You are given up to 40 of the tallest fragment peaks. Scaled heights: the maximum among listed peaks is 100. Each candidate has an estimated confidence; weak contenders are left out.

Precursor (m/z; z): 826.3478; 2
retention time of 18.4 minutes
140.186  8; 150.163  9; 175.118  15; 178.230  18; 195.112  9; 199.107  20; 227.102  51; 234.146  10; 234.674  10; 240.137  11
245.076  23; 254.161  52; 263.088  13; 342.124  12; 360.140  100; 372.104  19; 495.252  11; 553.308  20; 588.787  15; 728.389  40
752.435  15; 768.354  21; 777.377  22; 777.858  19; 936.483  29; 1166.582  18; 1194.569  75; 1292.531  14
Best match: RPGLEKAS(ph)DEEPED
Assignment confidence: 0.90
Matched intensity: 60%
Bonds covered: 5 of 13
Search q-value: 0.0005
Protein's organism: Mus musculus
Measured neutral mass: 1650.681 Da
Order not shown by the fragments: R1-P2, G3-E5, K6-A7, S8-E11, E13-D14
Peaks accounted for:
int EP-CO: 199.107
int EP: 227.102
y2-H2O: 245.076
b2: 254.161
y2: 263.088
y3-H2O: 342.124
y3: 360.140
b5: 553.308
b7: 752.435
b9-H3PO4: 936.483
b11-H3PO4: 1194.569

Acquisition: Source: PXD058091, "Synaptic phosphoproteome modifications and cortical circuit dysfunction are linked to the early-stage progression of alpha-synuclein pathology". The material is from Mus musculus. Experimental condition: strain: C57; material: sensorimotor cortex homogenate; treatment: alpha-synuclein preformed fibrils; time: 3 months post-injection; extract: phosphopeptide enrichment (PolyMAC). Peptides were produced with trypsin as the protease. Precursors were fragmented using HCD; instrument: Orbitrap Fusion Lumos.